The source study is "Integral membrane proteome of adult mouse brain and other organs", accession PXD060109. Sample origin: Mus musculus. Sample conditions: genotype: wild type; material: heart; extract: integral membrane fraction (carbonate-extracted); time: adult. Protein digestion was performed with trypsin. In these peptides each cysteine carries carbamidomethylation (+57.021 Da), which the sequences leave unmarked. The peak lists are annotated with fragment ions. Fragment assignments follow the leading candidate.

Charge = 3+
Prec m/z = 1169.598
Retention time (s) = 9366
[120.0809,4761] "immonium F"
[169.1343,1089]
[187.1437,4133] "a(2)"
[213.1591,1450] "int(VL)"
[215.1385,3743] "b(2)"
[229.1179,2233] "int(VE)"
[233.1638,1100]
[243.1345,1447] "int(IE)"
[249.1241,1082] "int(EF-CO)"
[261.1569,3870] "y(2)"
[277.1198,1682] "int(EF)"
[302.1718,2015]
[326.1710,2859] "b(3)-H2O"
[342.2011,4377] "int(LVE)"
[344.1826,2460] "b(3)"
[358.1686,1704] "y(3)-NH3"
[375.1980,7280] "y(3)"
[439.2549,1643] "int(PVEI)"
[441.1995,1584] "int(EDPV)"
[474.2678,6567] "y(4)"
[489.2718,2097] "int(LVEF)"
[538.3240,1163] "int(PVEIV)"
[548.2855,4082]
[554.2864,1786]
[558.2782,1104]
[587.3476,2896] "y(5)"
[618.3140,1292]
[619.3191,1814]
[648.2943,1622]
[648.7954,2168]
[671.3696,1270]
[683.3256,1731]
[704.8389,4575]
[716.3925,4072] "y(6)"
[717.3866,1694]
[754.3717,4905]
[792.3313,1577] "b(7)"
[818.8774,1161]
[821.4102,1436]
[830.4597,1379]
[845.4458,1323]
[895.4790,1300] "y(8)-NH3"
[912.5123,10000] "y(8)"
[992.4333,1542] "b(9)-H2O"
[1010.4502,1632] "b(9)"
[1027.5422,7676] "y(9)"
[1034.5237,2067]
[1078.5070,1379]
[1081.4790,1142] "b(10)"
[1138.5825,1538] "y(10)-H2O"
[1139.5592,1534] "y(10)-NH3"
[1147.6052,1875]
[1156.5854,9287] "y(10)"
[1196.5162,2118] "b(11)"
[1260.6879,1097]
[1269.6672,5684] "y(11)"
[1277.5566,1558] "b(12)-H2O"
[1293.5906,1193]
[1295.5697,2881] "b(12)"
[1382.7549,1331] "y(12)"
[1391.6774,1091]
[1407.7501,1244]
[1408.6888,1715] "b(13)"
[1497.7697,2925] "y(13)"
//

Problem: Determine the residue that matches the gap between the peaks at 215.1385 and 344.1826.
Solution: The gap equals 129.0441 and corresponds to glutamate (E), which has a residue mass of 129.0426.

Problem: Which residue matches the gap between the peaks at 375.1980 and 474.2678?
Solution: The gap is 99.0698, which matches valine (V), residue mass 99.0684.

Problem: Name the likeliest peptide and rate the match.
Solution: TIEFDGEFAADVLVEFLLDLIEDPVEIVNNK (high)

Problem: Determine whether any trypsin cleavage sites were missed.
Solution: No missed cleavages.